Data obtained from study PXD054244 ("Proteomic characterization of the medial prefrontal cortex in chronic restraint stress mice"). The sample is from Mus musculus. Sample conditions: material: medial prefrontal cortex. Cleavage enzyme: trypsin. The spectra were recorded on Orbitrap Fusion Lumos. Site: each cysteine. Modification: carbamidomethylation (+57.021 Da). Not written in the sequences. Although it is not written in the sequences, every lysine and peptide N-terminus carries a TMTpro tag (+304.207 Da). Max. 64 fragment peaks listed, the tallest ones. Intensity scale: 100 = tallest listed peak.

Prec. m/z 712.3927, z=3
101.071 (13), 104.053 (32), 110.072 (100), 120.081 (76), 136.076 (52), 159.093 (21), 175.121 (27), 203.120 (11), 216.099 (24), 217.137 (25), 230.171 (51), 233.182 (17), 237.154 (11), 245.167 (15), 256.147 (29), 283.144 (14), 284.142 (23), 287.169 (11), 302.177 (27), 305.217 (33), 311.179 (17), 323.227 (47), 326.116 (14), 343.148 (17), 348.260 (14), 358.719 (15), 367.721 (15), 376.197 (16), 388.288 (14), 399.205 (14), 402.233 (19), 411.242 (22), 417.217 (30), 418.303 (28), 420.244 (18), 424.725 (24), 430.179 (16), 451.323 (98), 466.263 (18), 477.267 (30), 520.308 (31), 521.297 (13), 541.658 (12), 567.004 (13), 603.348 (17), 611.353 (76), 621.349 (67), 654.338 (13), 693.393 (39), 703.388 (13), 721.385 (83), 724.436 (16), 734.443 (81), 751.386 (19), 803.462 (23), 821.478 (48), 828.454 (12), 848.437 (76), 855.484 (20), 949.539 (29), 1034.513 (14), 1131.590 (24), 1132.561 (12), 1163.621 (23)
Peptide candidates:
* SQTLSQMTVMLCK (99%)
Modifications: only the fixed ones; Formula: C78[13C]14H161N19[15N]4O27S3; Calculated mass: 2134.1445 Da; Precursor error: +5.5 ppm; Explained intensity: 32%; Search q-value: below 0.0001; Organism: Mus musculus; Residues the ladder does not order: S1-Q2, M7-V9
Peaks accounted for:
101.071 13 Q immonium
104.053 32 M immonium
110.072 100 n/a
120.081 76 n/a
136.076 52 n/a
159.093 21 n/a
175.121 27 n/a
203.120 11 n/a
216.099 24 n/a
217.137 25 n/a
230.171 51 n/a
233.182 17 n/a
237.154 11 n/a
245.167 15 n/a
256.147 29 n/a
283.144 14 n/a
284.142 23 n/a
287.169 11 n/a
302.177 27 n/a
305.217 33 whole tag
311.179 17 n/a
323.227 47 n/a
326.116 14 n/a
343.148 17 n/a
348.260 14 n/a
358.719 15 n/a
367.721 15 n/a
376.197 16 n/a
388.288 14 n/a
399.205 14 n/a
402.233 19 n/a
411.242 22 n/a
417.217 30 n/a
418.303 28 n/a
420.244 18 n/a
424.725 24 n/a
430.179 16 n/a
451.323 98 y1+
466.263 18 n/a
477.267 30 n/a
520.308 31 b2+
521.297 13 n/a
541.658 12 n/a
567.004 13 n/a
603.348 17 b3-H2O+
611.353 76 y2+
621.349 67 b3+
654.338 13 n/a
693.393 39 n/a
703.388 13 n/a
721.385 83 n/a
724.436 16 y3+
734.443 81 b4+
751.386 19 n/a
803.462 23 b5-H2O+
821.478 48 b5+
828.454 12 n/a
848.437 76 n/a
855.484 20 y4+
949.539 29 b6+
1034.513 14 n/a
1131.590 24 n/a
1132.561 12 n/a
1163.621 23 b8-H2O+